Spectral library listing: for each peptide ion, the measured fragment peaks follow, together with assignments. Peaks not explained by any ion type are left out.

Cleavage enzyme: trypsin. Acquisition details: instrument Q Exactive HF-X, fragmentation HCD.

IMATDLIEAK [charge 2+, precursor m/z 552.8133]
[
104.0546 = 19% = immonium M
129.1041 = 17% = y1-H2O
130.0879 = 8% = y1-NH3
147.1152 = 13% = y1
201.1269 = 4% = y2-NH3
217.1399 = 100% = a2
218.1510 = 9% = y2
245.1354 = 32% = b2
288.1247 = 4% = ATD internal
316.1732 = 5% = b3
329.1863 = 8% = y3-H2O
347.1972 = 15% = y3
401.2102 = 12% = ATDL internal
460.2841 = 8% = y4
573.3693 = 10% = y5
688.3984 = 10% = y6
740.4071 = 13% = b7-H2O
789.4450 = 21% = y7
842.4735 = 5% = y8-H2O
860.4838 = 78% = y8
991.5267 = 27% = y9
]
Confidence: 0.90

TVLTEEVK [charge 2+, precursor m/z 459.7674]
[
129.1042 = 16% = y1-H2O
130.0884 = 7% = y1-NH3
147.1150 = 14% = y1
173.1310 = 100% = a2
183.1154 = 3% = b2-H2O
201.1264 = 32% = b2
246.1849 = 7% = y2
360.1456 = 3% = TEE internal
473.2294 = 4% = LTEE internal
504.2743 = 3% = y4
605.3239 = 9% = y5
718.4097 = 27% = y6
]
Confidence: 0.85
Also possible: SIIEETVK, probability 0.15

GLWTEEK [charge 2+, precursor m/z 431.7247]
[
129.1041 = 6% = y1-H2O
130.0886 = 2% = y1-NH3
143.1200 = 39% = a2
147.1149 = 4% = y1
159.0939 = 100% = immonium W
171.1145 = 5% = b2
276.1598 = 7% = y2
338.1571 = 8% = y5-NH3++
387.1945 = 6% = y3-H2O
405.2014 = 3% = y3
506.2527 = 13% = y4
674.3220 = 2% = y5-H2O
692.3351 = 20% = y5
]
Confidence: 0.99

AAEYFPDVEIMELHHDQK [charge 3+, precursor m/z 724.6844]
[
102.0568 = 26% = immonium E
115.0884 = 49% = a2
120.0827 = 50% = immonium F
129.1040 = 18% = y1-H2O
136.0777 = 41% = immonium Y
143.0836 = 74% = b2
147.1149 = 16% = y1
258.1481 = 17% = y2-NH3
272.1278 = 44% = b3
275.1749 = 20% = y2
312.1603 = 20% = PDV internal
441.2042 = 26% = PDVE internal
527.2653 = 20% = y4
664.3321 = 20% = y5
795.8935 = 100% = y13++
869.4290 = 37% = y14++
906.4557 = 14% = y7
1037.4977 = 26% = y8
1150.5758 = 15% = y9
1279.6348 = 16% = y10
]
Confidence: 0.99

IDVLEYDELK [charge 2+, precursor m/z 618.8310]
[
102.0567 = 12% = immonium E
129.1042 = 24% = y1-H2O
130.0883 = 17% = y1-NH3
136.0777 = 40% = immonium Y
147.1149 = 35% = y1
185.1675 = 22% = VL-CO internal
201.1261 = 45% = a2
213.1628 = 14% = VL internal
215.1420 = 57% = LE-CO internal
225.1265 = 14% = LE-H2O internal
229.1214 = 100% = b2
243.1372 = 27% = LE internal
245.0792 = 8% = DE internal
260.2000 = 18% = y2
300.1959 = 7% = a3
328.1911 = 56% = b3
371.2346 = 10% = y3-H2O
389.2451 = 10% = y3
408.1446 = 14% = EYD internal
457.2352 = 8% = DVLE internal
504.2754 = 15% = y4
521.2311 = 9% = LEYD internal
667.3390 = 41% = y5
778.3721 = 9% = y6-H2O
796.3829 = 74% = y6
909.4689 = 81% = y7
1008.5365 = 48% = y8
1123.5657 = 40% = y9
]
Confidence: 0.99